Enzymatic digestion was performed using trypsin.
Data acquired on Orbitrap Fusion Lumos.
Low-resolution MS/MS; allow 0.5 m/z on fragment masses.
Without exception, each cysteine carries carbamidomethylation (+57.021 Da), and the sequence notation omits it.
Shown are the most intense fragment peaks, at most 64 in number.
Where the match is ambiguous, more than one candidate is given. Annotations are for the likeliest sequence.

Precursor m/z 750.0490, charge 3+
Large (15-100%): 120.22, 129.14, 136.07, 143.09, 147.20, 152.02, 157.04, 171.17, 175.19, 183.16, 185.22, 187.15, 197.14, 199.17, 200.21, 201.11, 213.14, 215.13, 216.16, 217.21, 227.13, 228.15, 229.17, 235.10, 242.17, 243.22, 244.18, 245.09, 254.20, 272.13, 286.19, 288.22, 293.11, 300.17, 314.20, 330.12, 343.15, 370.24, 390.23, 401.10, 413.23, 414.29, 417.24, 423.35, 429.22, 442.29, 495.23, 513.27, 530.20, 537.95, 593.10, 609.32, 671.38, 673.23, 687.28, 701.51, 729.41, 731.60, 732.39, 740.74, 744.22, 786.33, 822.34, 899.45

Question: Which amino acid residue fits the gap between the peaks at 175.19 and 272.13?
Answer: The step is 96.94; proline (P) has residue mass 97.05 and matches it.

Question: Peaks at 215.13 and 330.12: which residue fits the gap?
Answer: The gap equals 114.99 and corresponds to aspartate (D), which has a residue mass of 115.03.

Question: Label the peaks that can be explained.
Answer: y1 +R (175.19), y2 +P (272.13), y3 +A (343.15), y4 +V (442.29), y5 +A (513.27), y6 +C (673.23), y8 +LL (899.45), b2 +VD (215.13), b3 +D (330.12), b4 +V (429.22), b8 (729.41), y1-H2O (157.04), y2-H2O (254.20), y5-H2O (495.23), b2-H2O (197.14), a2 (187.15), b9 or y7 (786.33), precursor-H2O³⁺ (744.22), Imm-Y (136.07)

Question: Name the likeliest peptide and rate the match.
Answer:
1. VDDVASAAGTLGYELLCAVAPR - 99%

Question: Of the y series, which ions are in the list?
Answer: y1, y2, y3, y4, y5, y6 and y8.

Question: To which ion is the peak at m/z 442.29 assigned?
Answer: Peak at m/z 442.29, assigned y4: the last 4 residues (VAPR), charge 1+.

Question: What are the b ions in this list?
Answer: b2, b3, b4 and b8.